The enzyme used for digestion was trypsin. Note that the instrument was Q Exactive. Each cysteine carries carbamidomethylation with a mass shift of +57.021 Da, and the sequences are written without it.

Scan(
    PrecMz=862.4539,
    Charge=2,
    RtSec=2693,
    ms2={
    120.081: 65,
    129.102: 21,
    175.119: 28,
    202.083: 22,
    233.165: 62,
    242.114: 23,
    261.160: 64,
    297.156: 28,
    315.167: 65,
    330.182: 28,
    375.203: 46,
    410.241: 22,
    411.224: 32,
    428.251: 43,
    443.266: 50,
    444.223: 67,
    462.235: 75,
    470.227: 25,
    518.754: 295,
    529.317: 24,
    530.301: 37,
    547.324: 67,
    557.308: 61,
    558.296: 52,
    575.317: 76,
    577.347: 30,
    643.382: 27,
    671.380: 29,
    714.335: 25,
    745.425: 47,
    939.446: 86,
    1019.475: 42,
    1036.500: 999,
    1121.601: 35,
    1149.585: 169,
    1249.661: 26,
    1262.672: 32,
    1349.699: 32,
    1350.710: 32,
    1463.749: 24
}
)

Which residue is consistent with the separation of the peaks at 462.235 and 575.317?
The step is 113.082; leucine or isoleucine (L/I) has residue mass 113.084 and matches it.

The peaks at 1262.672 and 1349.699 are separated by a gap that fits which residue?
A gap of 87.027 fits serine (S), residue mass 87.032.

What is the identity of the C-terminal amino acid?
Residue: arginine (R).

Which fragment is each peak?
175.12,y1
714.34,y5
939.45,y7
470.23,y7^2
1036.50,y8
518.75,y8^2
1149.59,y9
1262.67,y10
1349.70,y11
1463.75,y12
261.16,b2
375.20,b3
462.24,b4
575.32,b5
1019.48,y8-NH3
444.22,b4-H2O
557.31,b5-H2O
558.30,b5-NH3
671.38,b6-NH3
233.17,a2
547.32,a5
202.08,int. NS
297.16,int. LNS-H2O
315.17,int. LNS
428.25,int. LNSL
120.08,immonium F
1350.71,y11 M+1

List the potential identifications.
#1 FLNSLLPPQHECLR (confidence 0.99)

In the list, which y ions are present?
y1, y5, y7, y8, y9, y10, y11 and y12.

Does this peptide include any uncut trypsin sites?
No missed cleavages.

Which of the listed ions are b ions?
b2, b3, b4 and b5.